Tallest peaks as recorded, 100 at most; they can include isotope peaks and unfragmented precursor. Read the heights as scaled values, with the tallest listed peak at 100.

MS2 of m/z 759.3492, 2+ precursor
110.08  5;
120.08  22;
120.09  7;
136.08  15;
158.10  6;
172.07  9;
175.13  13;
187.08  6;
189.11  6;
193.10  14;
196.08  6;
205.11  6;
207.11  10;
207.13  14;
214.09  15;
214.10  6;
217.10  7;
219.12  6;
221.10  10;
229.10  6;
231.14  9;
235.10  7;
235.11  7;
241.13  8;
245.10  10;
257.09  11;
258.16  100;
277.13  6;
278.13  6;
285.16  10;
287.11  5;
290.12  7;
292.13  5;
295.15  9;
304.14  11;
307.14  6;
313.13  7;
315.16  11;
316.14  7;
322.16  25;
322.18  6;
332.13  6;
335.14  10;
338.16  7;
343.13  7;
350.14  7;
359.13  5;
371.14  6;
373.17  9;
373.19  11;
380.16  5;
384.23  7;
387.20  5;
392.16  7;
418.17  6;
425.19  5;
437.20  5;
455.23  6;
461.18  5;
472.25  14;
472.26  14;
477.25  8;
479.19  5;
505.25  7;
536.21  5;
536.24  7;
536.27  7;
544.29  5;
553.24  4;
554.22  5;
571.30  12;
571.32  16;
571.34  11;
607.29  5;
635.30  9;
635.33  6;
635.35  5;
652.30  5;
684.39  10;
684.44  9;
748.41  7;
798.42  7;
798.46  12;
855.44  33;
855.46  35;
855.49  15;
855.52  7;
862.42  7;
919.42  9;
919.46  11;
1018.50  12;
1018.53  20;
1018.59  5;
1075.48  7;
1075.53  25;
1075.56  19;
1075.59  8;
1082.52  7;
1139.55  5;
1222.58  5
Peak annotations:
- 322.16: y(2)
- 536.24: y(4)
- 635.33: y(5)
- 748.41: y(6)
- 862.42: y(7)
- 919.46: y(8)
- 1082.52: y(9)
- 1139.55: y(10)
- 158.10: y(1)-17
- 472.25: y(4)-64
- 571.32: y(5)-64
- 684.39: y(6)-64
- 855.46: y(8)-64
- 1018.53: y(9)-64
- 635.30: y(11)-17^2
- 214.09: b(3)-18
- 418.17: b(5)-18
Best candidate: GSSFGYGNLVVDM(ox)R (probable, 90%)
Mods: oxidation on M13
Elemental formula: C65H100N18O22S
Calculated mass: 1516.6980 Da
Error: -9.3 ppm
Matched intensity: 21%
Bonds covered: 8 of 13
Protein match: 2-dehydro-3-deoxyphosphooctonate aldolase (kdsA, P56060)
Residues: 174-187
Protein's organism: Helicobacter pylori
Order not shown by the fragments: G1-F4, V11-D12, M13-R14

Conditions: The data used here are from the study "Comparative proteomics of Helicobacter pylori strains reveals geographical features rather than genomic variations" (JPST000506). Sample details: organism: Helicobacter pylori. Cleavage enzyme: trypsin.